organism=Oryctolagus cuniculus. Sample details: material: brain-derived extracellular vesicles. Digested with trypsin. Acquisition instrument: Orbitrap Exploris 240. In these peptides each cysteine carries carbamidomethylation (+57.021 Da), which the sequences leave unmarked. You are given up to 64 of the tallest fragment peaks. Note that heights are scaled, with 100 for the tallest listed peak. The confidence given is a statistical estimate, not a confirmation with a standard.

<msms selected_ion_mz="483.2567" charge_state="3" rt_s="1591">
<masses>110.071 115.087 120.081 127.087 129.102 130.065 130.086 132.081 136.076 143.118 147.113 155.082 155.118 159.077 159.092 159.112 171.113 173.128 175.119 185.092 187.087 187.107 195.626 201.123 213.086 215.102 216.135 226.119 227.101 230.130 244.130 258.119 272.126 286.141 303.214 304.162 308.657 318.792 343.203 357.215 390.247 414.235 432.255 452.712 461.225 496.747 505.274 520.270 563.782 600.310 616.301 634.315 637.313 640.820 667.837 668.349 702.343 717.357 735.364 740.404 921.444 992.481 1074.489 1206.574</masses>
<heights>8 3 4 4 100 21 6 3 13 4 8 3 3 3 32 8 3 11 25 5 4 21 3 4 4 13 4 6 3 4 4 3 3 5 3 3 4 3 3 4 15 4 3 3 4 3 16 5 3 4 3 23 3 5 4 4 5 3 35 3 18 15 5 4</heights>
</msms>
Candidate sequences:
1. IKDVAWTEDSKR: 0.99
Modified residues: none; Intensity explained: 50%; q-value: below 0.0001; Taxon: Oryctolagus cuniculus; Neutral mass: 1446.748 Da; Order taken from the database: none
Peak annotations:
175.119  y1 +R
303.214  y2 +K
390.247  y3 +S
195.626  y3++
505.274  y4 +D
634.315  y5 +E
735.364  y6 +T
921.444  y7 +W
461.225  y7++
992.481  y8 +A
496.747  y8++
1206.574  y10 +DV
667.837  y11++ +K
357.215  b3 +IKD
616.301  y5-H2O
308.657  y5-H2O++
717.357  y6-H2O
452.712  y7-NH3++
143.118  int(VA-CO)
171.113  int(VA)
187.107  int(DV-CO)
215.102  int(DV)
216.135  int(SK)
244.130  int(KD)
286.141  int(DVA)
414.235  int(KDVA)
159.092  immonium W